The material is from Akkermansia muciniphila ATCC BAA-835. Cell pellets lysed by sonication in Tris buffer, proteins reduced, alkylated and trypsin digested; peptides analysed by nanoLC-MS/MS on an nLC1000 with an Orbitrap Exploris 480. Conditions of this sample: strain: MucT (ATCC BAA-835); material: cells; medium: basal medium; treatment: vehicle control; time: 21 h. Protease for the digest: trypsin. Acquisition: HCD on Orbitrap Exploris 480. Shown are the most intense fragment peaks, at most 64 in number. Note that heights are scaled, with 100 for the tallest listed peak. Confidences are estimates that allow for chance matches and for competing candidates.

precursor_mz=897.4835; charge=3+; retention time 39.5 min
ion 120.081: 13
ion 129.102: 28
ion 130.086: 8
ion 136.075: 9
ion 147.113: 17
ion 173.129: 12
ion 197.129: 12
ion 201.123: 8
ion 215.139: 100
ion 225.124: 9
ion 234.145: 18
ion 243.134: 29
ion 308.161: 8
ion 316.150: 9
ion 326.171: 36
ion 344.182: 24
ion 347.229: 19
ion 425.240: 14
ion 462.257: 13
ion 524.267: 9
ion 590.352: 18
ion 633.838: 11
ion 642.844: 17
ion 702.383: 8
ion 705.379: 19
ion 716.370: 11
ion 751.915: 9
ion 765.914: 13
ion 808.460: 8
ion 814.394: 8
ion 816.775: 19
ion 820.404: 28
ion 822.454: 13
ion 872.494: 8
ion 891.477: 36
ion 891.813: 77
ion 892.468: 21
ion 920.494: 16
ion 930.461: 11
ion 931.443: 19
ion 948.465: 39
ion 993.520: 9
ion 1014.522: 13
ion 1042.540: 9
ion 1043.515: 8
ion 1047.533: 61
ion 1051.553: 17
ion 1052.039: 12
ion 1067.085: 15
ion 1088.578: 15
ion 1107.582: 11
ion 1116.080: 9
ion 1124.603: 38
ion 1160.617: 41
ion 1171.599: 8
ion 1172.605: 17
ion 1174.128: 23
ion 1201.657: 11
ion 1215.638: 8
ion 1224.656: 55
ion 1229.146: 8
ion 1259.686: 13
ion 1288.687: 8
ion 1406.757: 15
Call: EITVDEEARKIFVIVQDDKDLSK, probability 99%
Modified residues: none
Mass error: +4.2 ppm
Share of listed intensity explained: 84%
Species: Akkermansia muciniphila
Neutral mass: 2689.429 Da
Residues the ladder does not order: E1-I2, E6-K10
What each peak is: 120.081 = immonium F | 129.102 = y1-18 | 130.086 = y1-17 | 147.113 = y1 | 173.129 = internal TV-28 | 201.123 = internal TV | 215.139 = a2 | 225.124 = b2-18 | 234.145 = y2 | 243.134 = b2 | 316.150 = internal TVD | 326.171 = b3-18 | 344.182 = b3 | 347.229 = y3 | 425.240 = b4-18 | 462.257 = y4 | 524.267 = y9^2 | 590.352 = y5 | 633.838 = b11-18^2 | 642.844 = b11^2 | 705.379 = y6 | 716.370 = b12^2 | 751.915 = y13-17^2 | 765.914 = b13^2 | 816.775 = y21^3 | 820.404 = y7 | 822.454 = b14^2 | 891.477 = precursor-18^3 | 891.813 = precursor-17^3 | 930.461 = y8-18 | 931.443 = y8-17 | 948.465 = y8 | 1042.540 = b18-17^2 | 1047.533 = y9 | 1067.085 = y18^2 | 1116.080 = y19-17^2 | 1124.603 = y19^2 | 1160.617 = y10 | 1171.599 = b10 | 1172.605 = b20^2 | 1174.128 = y20^2 | 1215.638 = y21-18^2 | 1224.656 = y21^2 | 1229.146 = b21^2 | 1259.686 = y11 | 1406.757 = y12